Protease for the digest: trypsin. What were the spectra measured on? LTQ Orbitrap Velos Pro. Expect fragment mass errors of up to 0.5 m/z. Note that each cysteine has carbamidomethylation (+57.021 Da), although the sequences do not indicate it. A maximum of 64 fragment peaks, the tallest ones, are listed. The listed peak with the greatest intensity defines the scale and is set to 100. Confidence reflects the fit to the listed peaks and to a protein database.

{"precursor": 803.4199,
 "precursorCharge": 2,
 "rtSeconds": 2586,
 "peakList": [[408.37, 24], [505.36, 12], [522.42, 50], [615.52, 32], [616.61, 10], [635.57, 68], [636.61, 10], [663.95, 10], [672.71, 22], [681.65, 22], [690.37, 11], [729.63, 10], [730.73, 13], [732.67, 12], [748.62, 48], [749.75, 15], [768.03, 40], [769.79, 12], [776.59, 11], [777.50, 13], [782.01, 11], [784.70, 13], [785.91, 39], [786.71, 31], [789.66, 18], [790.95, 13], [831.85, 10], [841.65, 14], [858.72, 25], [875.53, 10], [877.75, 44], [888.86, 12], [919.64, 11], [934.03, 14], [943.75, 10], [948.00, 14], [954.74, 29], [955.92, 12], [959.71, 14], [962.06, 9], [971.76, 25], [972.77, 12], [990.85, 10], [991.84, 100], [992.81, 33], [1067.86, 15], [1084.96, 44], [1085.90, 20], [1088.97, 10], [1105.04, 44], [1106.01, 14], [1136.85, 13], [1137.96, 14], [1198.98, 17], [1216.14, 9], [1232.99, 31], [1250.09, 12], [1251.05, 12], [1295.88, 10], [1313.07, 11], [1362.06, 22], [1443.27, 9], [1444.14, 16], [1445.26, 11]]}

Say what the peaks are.
mz,ion
408.37,y3 +NFK
522.42,y4 +N
635.57,y5 +L
748.62,y6 +I
877.75,y7 +E
991.84,y8 +N
1105.04,y9 +L
1232.99,y10 +Q
1362.06,y11 +E
681.65,y11(2+)
615.52,b5
729.63,b6 +N
858.72,b7 +E
971.76,b8 +I
1084.96,b9 +L
1198.98,b10 +N
1313.07,b11 +N
841.65,b7-17
954.74,b8-17
1067.86,b9-17
1295.88,b11-17
616.61,b5 13C
636.61,y5 13C
749.75,y6 13C
955.92,b8-17 13C
972.77,b8 13C
992.81,y8 13C
1085.90,b9 13C
1106.01,y9 13C

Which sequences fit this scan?
MIEQLNEILNNFK
Confidence in the match: 0.99

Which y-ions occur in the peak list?
y3, y4, y5, y6, y7, y8, y9, y10 and y11.

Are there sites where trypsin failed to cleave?
No, none.

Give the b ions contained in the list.
b5, b6, b7, b8, b9, b10 and b11.